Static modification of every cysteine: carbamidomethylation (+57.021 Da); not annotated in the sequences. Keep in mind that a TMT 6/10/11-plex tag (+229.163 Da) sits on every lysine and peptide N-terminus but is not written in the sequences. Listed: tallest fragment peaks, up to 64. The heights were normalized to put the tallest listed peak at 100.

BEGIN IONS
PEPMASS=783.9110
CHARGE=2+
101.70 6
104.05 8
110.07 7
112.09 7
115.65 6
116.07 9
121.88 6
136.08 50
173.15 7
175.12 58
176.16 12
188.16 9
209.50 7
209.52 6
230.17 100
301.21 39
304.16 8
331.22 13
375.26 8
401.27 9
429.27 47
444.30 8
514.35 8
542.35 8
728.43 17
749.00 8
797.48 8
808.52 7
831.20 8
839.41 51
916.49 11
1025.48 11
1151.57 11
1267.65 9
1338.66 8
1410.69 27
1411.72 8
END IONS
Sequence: AQIADGMAYIER 99%
Formula: C65[13C]4H112N17[15N]O21S
Monoisotopic mass: 1565.8075 Da
Intensity explained: 69%
Cleavages seen: 7 of 11
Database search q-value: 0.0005
Organism: Homo sapiens
Observed mass: 1565.807 Da
Order taken from the database: A4-D5, G6-M7, A8-I10
Fragment ions: 230.17 [cleaved tag]; 175.12 [y1]; 839.41 [y7]; 136.08 [Imm-Y]; 429.27 [b2]; 301.21 [b1]; 728.43 [b5]; 1025.48 [y9]; 916.49 [b7]; 401.27 [a2]; 514.35 [a3]; 304.16 [y2]; 542.35 [b3]; 104.05 [Imm-M]; 112.09 [Imm-R-NH3]

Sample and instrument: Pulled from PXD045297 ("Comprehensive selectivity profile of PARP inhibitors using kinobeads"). The specimen is from Homo sapiens. The sample: material: lysate mix of HEK293, K-562, HepG2 cells and placenta; method: kinobeads pull-down, TMT labelled. The protein sample was treated with trypsin for digestion.